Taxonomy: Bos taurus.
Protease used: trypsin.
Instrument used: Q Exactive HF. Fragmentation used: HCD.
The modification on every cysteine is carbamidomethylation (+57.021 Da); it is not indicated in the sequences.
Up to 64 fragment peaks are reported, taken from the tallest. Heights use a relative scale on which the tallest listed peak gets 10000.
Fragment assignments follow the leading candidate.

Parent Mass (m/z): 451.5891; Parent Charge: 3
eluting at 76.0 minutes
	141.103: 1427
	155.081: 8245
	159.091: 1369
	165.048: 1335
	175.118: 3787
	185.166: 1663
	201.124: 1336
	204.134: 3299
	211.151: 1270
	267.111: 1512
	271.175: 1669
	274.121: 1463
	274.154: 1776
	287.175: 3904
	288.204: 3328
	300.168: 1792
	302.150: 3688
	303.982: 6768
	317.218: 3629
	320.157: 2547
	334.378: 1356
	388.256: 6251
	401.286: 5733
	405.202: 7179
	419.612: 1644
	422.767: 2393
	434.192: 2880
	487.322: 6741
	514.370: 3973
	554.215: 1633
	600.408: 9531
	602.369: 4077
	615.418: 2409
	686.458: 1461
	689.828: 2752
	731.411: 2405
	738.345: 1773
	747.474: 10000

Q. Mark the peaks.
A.
y1: 175.118
y2: 288.204
y3: 401.286
y4: 514.370
y5: 615.418
y6: 686.458
b5: 554.215
b7: 738.345
y2-NH3: 271.175

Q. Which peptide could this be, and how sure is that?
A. AEEHSIATLLLR (0.99)
Apparently also in the isolation window: GPFLVALGK (2+), giving b2 155.081, y2 204.134, b3 302.150, y3 317.218, y4 388.256, y5 487.322, y6 600.408, y7 747.474